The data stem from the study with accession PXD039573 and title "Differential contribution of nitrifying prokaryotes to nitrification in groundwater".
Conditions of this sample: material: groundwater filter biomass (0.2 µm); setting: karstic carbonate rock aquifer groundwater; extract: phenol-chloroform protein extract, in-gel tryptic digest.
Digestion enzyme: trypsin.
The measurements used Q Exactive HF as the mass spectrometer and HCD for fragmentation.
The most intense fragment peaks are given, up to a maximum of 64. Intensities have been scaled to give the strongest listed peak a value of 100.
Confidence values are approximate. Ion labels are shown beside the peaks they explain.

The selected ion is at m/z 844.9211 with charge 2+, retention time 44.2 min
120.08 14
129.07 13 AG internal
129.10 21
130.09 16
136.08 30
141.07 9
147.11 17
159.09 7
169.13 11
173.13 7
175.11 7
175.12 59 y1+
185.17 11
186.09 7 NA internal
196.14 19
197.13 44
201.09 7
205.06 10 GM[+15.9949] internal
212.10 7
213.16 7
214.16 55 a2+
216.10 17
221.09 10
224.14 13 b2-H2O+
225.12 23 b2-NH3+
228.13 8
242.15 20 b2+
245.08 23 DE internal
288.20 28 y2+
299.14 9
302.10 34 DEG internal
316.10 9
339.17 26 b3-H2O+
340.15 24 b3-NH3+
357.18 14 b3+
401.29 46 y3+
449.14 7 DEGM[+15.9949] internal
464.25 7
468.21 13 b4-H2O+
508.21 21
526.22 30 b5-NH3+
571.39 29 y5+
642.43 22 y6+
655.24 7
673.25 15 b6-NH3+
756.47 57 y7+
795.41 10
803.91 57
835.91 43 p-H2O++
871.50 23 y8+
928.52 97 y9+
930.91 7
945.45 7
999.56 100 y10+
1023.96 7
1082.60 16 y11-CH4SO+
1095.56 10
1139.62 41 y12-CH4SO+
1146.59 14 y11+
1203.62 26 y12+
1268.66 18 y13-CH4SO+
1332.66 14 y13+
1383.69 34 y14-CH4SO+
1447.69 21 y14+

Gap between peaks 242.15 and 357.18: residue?
The residue mass of aspartate (D) is 115.03, which matches the gap of 115.03.

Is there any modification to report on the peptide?
Reportable modification: yes; oxidation on M6.

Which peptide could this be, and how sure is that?
QLDEGM[+15.9949]AGDNAGILLR
Confidence: 99%